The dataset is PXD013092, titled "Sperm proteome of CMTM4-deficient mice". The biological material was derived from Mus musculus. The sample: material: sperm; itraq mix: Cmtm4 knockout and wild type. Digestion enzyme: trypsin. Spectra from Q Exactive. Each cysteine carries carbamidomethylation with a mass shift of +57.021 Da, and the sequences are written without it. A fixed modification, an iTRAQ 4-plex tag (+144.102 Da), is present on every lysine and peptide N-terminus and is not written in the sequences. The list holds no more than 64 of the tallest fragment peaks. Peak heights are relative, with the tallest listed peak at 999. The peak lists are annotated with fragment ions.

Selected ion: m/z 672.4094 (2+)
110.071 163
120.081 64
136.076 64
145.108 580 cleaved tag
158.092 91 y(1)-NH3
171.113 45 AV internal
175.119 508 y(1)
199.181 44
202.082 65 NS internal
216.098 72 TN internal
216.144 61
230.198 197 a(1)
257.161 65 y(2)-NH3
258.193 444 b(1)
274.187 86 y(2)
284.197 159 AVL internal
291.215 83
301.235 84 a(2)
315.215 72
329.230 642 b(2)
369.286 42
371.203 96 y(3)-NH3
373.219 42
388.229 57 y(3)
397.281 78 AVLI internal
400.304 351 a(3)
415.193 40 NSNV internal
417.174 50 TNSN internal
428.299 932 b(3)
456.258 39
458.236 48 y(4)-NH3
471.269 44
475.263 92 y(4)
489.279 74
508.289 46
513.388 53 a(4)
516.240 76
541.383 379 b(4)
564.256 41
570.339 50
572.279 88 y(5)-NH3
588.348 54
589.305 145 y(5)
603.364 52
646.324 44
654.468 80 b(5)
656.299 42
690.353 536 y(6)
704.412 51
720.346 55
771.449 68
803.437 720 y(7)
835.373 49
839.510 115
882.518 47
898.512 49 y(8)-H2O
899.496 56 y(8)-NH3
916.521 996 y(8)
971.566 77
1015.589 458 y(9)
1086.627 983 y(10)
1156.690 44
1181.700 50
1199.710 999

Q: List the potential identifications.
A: LAVLITNSNVR, probability 99%

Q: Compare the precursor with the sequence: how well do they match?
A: -0.9 ppm, based on a calculated m/z of 672.4100.

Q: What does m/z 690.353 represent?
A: m/z 690.353 represents y(6), namely the last 6 residues (TNSNVR), charge 1+.

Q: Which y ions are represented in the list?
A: y1, y2, y3, y4, y5, y6, y7, y8, y9 and y10.